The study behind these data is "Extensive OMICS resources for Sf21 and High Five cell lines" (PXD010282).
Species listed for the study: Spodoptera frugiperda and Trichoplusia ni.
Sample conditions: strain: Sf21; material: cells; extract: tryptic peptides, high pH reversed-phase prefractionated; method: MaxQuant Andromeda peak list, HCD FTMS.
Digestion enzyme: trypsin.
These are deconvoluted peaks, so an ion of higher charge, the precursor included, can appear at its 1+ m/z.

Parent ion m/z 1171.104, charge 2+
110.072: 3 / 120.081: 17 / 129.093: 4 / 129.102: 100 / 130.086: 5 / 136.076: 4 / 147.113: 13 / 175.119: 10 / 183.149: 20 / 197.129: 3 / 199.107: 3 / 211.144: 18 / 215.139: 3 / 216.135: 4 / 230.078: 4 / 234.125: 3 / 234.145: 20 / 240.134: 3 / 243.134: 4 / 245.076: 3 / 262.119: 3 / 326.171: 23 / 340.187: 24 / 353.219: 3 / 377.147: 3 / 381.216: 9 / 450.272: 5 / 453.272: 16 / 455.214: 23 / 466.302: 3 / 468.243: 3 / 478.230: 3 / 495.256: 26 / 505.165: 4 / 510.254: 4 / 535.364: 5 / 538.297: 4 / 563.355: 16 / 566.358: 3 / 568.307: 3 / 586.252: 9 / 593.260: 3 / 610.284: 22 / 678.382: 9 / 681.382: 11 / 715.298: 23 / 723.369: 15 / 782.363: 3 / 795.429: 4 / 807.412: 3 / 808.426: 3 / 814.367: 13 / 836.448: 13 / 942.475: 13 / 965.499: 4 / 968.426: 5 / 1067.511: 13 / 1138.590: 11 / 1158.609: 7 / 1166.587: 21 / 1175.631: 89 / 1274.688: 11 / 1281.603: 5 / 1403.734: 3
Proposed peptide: (-17.03)-QLKPLDEMEVPLELLDNFSK [0.99]
Elemental formula: C106H169N23O34S; Explained intensity: 85%; Backbone bonds with an ion: 15 of 19; Stretches of unproven order: Q1-K3, E7-M8, P11-L12
Fragment ions:
mz,ion
120.08,imm. F
129.10,y1-H2O
130.09,y1-NH3
147.11,y1
183.15,internal-PL-CO
197.13,a2
211.14,internal-PL
215.14,internal-LE-CO
216.14,y2-H2O
230.08,internal-DN
234.13,internal-NF-CO
234.15,y2
243.13,internal-LE
245.08,internal-DE
262.12,internal-NF
326.17,internal-PLD
340.19,internal-PLE
353.22,b3
377.15,internal-DNF
381.22,y3
450.27,b4
453.27,internal-PLEL
455.21,internal-PLDE
478.23,y4-NH3
495.26,y4
535.36,a5
563.36,b5
566.36,internal-PLELL
586.25,internal-PLDEM
593.26,y5-NH3
610.28,y5
678.38,b6
681.38,internal-PLELLD
715.30,internal-PLDEME
723.37,y6
836.45,y7
965.50,y8
1067.51,b9
1158.61,y10-NH3
1166.59,b10
1175.63,y10
1274.69,y11
1403.73,y12